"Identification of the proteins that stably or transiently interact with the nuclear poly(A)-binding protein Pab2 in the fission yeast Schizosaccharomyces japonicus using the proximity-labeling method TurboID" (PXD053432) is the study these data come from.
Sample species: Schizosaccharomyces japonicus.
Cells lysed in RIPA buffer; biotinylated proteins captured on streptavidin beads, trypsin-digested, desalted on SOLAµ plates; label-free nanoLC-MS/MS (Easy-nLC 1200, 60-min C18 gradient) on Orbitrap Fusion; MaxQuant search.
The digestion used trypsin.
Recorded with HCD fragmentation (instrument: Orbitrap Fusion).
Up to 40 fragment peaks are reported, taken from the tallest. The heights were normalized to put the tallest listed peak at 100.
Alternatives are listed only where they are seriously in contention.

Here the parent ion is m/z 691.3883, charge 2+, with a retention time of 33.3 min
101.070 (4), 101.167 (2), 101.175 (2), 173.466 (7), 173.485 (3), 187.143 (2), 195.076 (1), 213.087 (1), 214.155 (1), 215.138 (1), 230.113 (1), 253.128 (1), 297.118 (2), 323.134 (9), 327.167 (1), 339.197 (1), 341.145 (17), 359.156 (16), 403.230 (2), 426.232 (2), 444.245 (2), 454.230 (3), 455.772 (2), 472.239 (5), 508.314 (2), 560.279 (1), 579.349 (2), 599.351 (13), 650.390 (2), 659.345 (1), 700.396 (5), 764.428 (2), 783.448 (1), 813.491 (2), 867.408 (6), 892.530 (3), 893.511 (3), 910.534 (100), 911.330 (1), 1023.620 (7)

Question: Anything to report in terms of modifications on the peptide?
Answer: No, there is none to report.

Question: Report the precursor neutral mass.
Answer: Neutral mass: 1380.762 Da; formula: (m/z − 1.00728) × 2.

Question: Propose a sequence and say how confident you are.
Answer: ETQIPLTPVAANK (0.99)

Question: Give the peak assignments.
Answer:
910.534 y9+
341.145 b3-H2O+
359.156 b3+
599.351 y6+
1023.620 y10+
472.239 b4+
700.396 y7+
101.070 immonium Q
892.530 y9-H2O+
454.230 b4-H2O+
893.511 y9-NH3+
444.245 a4+
455.772 y9++
813.491 y8+
403.230 y4+
187.143 int LT-CO
579.349 int PLTPVA
508.314 int PLTPV
213.087 b2-H2O+
230.113 int TQ
215.138 int LT

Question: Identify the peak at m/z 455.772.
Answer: The peak at m/z 455.772 comes from y9++, that is, the last 9 residues (PLTPVAANK), charge 2+.

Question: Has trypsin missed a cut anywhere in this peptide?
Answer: No site was missed.

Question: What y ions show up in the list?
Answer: y4, y6, y7, y8, y9 and y10.

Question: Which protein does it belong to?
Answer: CtIP-like endonuclease (ctp1, B6JXE8), residues 181 to 193.